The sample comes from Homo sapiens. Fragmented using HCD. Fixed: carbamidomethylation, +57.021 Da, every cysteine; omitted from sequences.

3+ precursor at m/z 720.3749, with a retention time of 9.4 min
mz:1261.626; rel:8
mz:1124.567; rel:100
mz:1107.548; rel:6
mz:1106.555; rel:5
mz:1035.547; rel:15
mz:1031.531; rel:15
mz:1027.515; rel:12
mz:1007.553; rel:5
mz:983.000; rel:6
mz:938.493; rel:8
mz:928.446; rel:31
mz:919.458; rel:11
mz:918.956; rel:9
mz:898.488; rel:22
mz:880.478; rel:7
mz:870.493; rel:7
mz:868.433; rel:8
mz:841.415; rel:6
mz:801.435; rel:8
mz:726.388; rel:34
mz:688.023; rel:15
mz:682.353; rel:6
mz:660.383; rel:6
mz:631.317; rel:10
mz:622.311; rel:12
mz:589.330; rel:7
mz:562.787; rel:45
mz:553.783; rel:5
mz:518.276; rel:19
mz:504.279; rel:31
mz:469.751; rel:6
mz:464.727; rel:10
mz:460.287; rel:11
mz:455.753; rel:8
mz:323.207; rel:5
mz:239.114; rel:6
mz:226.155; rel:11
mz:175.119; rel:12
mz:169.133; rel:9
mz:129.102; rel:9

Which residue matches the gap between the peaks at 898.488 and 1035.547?
Gap of 137.059 observed, consistent with residue mass 137.059 for histidine (H).

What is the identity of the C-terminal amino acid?
Arginine, R.

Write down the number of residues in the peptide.
Peptide length = 19 residues.

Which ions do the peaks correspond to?
mz,ion
175.119,y1
460.287,y4
589.330,y5
726.388,y6
841.415,y7
928.446,y8
464.727,y8(2+)
1027.515,y9
1124.567,y10
562.787,y10(2+)
1261.626,y11
631.317,y11(2+)
868.433,y15(2+)
918.956,y16(2+)
983.000,y17(2+)
1031.531,y18(2+)
688.023,y18(3+)
323.207,b3
660.383,b6
898.488,b8
1035.547,b9
518.276,b9(2+)
1106.555,y10-H2O
1107.548,y10-NH3
553.783,y10-H2O(2+)
622.311,y11-H2O(2+)
880.478,b8-H2O
870.493,a8
1007.553,a9
226.155,PK internal
239.114,TH internal
919.458,y16(2+) iso1

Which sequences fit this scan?
PPKTHVTHHPVSDHEATLR
Estimated confidence: very strong